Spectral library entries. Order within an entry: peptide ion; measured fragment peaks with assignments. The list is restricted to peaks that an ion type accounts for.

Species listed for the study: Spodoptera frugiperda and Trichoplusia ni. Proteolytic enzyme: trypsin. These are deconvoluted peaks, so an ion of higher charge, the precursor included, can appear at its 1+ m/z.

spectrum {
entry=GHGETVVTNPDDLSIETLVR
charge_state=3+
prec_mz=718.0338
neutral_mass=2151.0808
m/z 817.479 intensidad 999 = y7
m/z 1257.668 intensidad 872 = y11
m/z 581.266 intensidad 497 = b6
m/z 730.444 intensidad 429 = y6
m/z 617.366 intensidad 413 = y5
m/z 1045.592 intensidad 372 = y9
m/z 328.115 intensidad 340 = int(PDD)
m/z 930.567 intensidad 303 = y8
m/z 680.340 intensidad 300 = b7
m/z 488.319 intensidad 209 = y4
m/z 895.422 intensidad 200 = b9
m/z 763.380 intensidad 151 = b8-H2O
m/z 563.256 intensidad 131 = b6-H2O
m/z 1160.614 intensidad 123 = y10
m/z 175.119 intensidad 109 = y1
m/z 781.386 intensidad 108 = b8
m/z 173.128 intensidad 105 = int(TV-CO)
m/z 1222.526 intensidad 70 = b12
m/z 213.088 intensidad 53 = int(PD)
m/z 274.188 intensidad 49 = y2
m/z 195.088 intensidad 47 = b2
m/z 482.200 intensidad 45 = b5
m/z 1239.658 intensidad 40 = y11-H2O
m/z 201.124 intensidad 38 = int(TV)
m/z 620.832 intensidad 38 = y11-NH3^2
m/z 216.098 intensidad 38 = int(TN)
m/z 662.323 intensidad 38 = b7-H2O
m/z 1240.643 intensidad 36 = y11-NH3
m/z 528.231 intensidad 35 = int(PDDLS)
m/z 1371.712 intensidad 34 = y12
m/z 183.112 intensidad 32 = int(TV-H2O)
m/z 229.119 intensidad 31 = int(DL)
m/z 1142.608 intensidad 30 = y10-H2O
m/z 212.103 intensidad 25 = int(NP)
m/z 185.092 intensidad 24 = int(PD-CO)
}
Conf.: very strong, 99%

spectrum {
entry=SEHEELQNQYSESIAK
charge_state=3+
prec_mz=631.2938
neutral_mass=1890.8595
m/z 797.406 intensidad 999 = y7
m/z 634.342 intensidad 966 = y6
m/z 612.227 intensidad 705 = b5
m/z 725.315 intensidad 694 = b6
m/z 853.368 intensidad 457 = b7
m/z 218.150 intensidad 275 = y2
m/z 418.265 intensidad 228 = y4
m/z 1039.505 intensidad 213 = y9
m/z 354.142 intensidad 197 = b3
m/z 483.184 intensidad 187 = b4
m/z 136.076 intensidad 176 = immonium Y
m/z 547.310 intensidad 114 = y5
m/z 925.474 intensidad 105 = y8
m/z 484.208 intensidad 104 = b8^2
m/z 147.113 intensidad 81 = y1
m/z 217.082 intensidad 79 = b2
m/z 908.440 intensidad 75 = y8-NH3
m/z 243.109 intensidad 72 = int(QN)
m/z 129.102 intensidad 71 = y1-H2O
m/z 707.306 intensidad 69 = b6-H2O
m/z 267.109 intensidad 68 = int(EH)
m/z 529.306 intensidad 67 = y5-H2O
m/z 427.195 intensidad 63 = b7^2
m/z 331.236 intensidad 63 = y3
m/z 475.698 intensidad 63 = b8-NH3^2
m/z 967.404 intensidad 62 = b8
m/z 130.086 intensidad 58 = y1-NH3
m/z 200.139 intensidad 56 = y2-H2O
}
Conf.: very strong, 99%